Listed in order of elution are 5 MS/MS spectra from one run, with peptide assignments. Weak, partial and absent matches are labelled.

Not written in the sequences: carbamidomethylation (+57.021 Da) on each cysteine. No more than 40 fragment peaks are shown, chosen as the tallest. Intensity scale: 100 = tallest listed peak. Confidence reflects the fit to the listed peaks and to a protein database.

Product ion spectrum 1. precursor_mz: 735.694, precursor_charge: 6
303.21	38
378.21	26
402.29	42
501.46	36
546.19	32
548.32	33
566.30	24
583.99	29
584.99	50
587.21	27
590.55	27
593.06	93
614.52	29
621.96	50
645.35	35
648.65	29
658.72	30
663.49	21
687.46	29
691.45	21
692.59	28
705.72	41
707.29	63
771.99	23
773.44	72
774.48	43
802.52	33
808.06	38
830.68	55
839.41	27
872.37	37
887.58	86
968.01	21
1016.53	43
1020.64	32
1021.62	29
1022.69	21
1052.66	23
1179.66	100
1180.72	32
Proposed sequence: unknown

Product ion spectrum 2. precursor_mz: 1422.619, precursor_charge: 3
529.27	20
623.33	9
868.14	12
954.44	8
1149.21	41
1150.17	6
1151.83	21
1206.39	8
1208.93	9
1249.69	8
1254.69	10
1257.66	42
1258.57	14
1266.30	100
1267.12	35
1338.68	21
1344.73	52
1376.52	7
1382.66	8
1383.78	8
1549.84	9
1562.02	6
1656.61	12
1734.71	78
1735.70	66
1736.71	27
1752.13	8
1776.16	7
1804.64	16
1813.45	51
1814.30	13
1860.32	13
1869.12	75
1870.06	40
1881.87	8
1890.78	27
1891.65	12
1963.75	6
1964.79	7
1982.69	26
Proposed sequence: FSPATHPSEGLEEN(+0.98)YCRNPDNDPQGPWCYTTDPEKR, 25% or FSPATHPSEGLEENYCRNPDN(+0.98)DPQGPWCYTTDPEKR, 20% or FSPATHPSEGLEENYCRN(+0.98)PDNDPQGPWCYTTDPEKR, 20% or FSPATHPSEGLEENYCRNPDNDPQ(+0.98)GPWCYTTDPEKR, 10%
Identified fragments, assuming the first:
ion	m/z
y4	529.27
y14	1734.71
y14(2+)	868.14
y16 +ND	1963.75
y27(2+)	1656.61
y30(2+) +PSE	1813.45
y31(2+) +H	1881.87
y34(3+) +PAT	1344.73
b9	954.44
b13	1382.66
b20(2+)	1151.83
b21(2+) +N	1208.93
b22(2+) +D	1266.30
b32(2+)	1869.12
b34(2+) +PE	1982.69
b6-H2O	623.33
b22-H2O(2+)	1257.66
b30-H2O(2+)	1752.13
b32-H2O(2+)	1860.32
y10-NH3 or y34-H2O(3+)	1338.68
y30-H2O(2+) or y30-NH3(2+)	1804.64
b13 M+1	1383.78
y14 M+1	1735.70
y16 M+1	1964.79

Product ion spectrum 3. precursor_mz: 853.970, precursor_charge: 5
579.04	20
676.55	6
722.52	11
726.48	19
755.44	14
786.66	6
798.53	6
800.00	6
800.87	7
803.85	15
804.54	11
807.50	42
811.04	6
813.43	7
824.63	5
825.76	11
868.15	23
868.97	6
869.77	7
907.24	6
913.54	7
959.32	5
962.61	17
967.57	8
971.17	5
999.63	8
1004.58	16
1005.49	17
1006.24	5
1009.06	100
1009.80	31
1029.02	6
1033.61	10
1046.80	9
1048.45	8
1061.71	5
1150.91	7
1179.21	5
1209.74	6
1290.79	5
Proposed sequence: FSPATHPSEGLEENYCRNPDN(+0.98)DPQGPWCYTTDPEKR, 20% or FSPATHPSEGLEEN(+0.98)YCRNPDNDPQGPWCYTTDPEKR, 20% or FSPATHPSEGLEENYCRN(+0.98)PDNDPQGPWCYTTDPEKR, 20% or FSPATHPSEGLEENYCRNPDNDPQ(+0.98)GPWCYTTDPEKR, 15%
Identified fragments, assuming the first:
ion	m/z
y8	1009.80
y12(2+)	755.44
y14(2+) +PQ	868.15
y24(3+)	1005.49
y25(3+) +E	1048.45
b8	825.76
b8-H2O	807.50

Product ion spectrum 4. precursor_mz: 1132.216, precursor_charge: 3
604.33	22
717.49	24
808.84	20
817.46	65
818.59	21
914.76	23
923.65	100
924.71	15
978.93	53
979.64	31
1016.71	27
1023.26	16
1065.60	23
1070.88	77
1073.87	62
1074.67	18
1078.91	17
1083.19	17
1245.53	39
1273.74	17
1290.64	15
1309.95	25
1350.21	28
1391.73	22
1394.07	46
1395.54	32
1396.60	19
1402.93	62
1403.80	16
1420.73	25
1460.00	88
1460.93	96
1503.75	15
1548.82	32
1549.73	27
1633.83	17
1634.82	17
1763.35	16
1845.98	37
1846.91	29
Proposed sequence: IAYKNWETEITAQ(+0.98)PDGGKTENCAVLSGAANGK, 65% or IAYKNWETEITAQPDGGKTENCAVLSGAANGK isolated at M+1, 15% or IAYKN(+0.98)WETEITAQPDGGKTENCAVLSGAANGK, 5%
Identified fragments, assuming the first:
ion	m/z
y7	604.33
y8 +L	717.49
y13	1290.64
y14 +T	1391.73
y17 +GGK	1633.83
y17(2+)	817.46
y19 +PD	1845.98
y19(2+)	923.65
y22(2+) +TAQ(+0.98)	1073.87
y26(2+)	1309.95
y27(2+) +W	1402.93
y29(3+) +KN	1016.71
y30(3+) +Y	1070.88
b12	1420.73
b28(2+)	1503.75
y25(2+) or b22-H2O(2+)	1245.53
y17 M+1	1634.82
y19 M+1	1846.91

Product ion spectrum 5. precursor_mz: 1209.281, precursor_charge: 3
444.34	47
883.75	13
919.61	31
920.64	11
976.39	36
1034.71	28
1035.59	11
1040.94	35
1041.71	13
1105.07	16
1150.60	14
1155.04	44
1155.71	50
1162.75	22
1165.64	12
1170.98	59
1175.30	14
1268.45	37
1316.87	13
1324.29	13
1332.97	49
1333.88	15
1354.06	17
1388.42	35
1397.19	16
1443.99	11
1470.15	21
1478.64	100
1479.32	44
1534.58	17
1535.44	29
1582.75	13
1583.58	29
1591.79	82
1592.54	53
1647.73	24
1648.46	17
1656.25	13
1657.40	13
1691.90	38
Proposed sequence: DKAQNLYQELLTQEGQ(+0.98)ASFQGLKDNVFDGLVR, 30% or DKAQNLYQELLTQEGQASFQ(+0.98)GLKDNVFDGLVR, 30% or DKAQNLYQELLTQEGQASFQGLKDN(+0.98)VFDGLVR, 25% or DKAQNLYQELLTQ(+0.98)EGQASFQGLKDNVFDGLVR, 5%
Identified fragments, assuming the first:
ion	m/z
y4	444.34
y8	919.61
y9 +D	1034.71
y10 +K	1162.75
y12 +GL	1332.97
y16(2+)	883.75
y18(2+) +GQ(+0.98)	976.39
y19(2+) +E	1040.94
y21(2+) +TQ	1155.71
y23(2+) +LL	1268.45
y25(2+) +QE	1397.19
y26(2+) +Y	1478.64
y27(2+) +L	1535.44
y28(2+) +N	1592.54
y29(2+) +Q	1656.25
y30(2+) +A	1691.90
b11	1316.87
b24(2+)	1354.06
b27(2+) +NVF	1534.58
b28(2+) +D	1591.79
y13-NH3	1443.99
y24-H2O(2+)	1324.29
y25-H2O(2+)	1388.42
y26-H2O(2+) or y26-NH3(2+)	1470.15
y8 M+1	920.64
y9 M+1	1035.59
y12 M+1	1333.88

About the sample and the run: Organism(s): Homo sapiens. Sample conditions: material: blood plasma, immunodepleted of 14 abundant proteins. Protease for the digest: trypsin. Note that the data were acquired on LTQ Orbitrap Elite with CID fragmentation. The fragment scans are low resolution (about ±0.5 m/z).